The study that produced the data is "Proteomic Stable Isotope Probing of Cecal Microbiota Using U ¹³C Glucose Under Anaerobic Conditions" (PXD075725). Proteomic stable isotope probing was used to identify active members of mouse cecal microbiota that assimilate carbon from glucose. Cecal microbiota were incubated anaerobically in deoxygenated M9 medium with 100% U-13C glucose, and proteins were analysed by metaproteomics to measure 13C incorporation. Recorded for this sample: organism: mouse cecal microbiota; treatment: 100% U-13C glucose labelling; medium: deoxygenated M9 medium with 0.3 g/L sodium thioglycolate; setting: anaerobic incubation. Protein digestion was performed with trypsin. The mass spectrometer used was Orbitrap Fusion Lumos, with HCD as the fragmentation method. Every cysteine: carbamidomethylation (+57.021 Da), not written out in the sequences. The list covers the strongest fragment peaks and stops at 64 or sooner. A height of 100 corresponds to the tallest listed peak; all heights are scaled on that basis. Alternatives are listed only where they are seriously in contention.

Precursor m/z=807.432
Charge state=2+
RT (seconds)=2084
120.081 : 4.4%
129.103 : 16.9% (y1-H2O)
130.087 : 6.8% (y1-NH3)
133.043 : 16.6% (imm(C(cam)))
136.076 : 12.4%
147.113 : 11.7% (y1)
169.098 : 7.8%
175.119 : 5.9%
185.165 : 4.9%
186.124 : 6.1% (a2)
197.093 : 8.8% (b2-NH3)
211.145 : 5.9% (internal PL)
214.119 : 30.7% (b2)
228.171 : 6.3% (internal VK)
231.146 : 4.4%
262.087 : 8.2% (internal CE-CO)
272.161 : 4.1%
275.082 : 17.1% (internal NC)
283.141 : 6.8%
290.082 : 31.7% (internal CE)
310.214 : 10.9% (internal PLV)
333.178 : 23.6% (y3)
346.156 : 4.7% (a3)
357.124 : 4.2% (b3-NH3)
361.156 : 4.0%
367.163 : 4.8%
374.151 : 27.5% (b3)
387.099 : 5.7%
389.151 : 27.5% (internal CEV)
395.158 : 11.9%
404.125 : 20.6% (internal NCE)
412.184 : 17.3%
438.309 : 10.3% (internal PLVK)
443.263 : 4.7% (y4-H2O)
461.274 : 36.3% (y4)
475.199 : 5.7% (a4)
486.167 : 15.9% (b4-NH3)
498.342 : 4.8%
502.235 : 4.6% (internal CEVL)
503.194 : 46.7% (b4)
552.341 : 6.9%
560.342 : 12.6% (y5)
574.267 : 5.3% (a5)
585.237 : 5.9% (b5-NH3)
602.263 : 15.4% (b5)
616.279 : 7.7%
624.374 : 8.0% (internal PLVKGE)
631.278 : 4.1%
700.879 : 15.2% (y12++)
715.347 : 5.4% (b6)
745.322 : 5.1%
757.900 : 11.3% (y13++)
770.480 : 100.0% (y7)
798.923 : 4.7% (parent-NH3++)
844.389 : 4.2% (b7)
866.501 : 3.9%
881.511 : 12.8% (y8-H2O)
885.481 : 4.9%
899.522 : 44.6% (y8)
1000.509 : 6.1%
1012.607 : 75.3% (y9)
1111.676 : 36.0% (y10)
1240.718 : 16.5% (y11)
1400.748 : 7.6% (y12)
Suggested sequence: VNCEVLEPLVKGEK [99%]
Calculated monoisotopic mass: 1612.8494 Da; Bond coverage: 11 of 13; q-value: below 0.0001; Residues the ladder does not order: P8-L9, G12-E13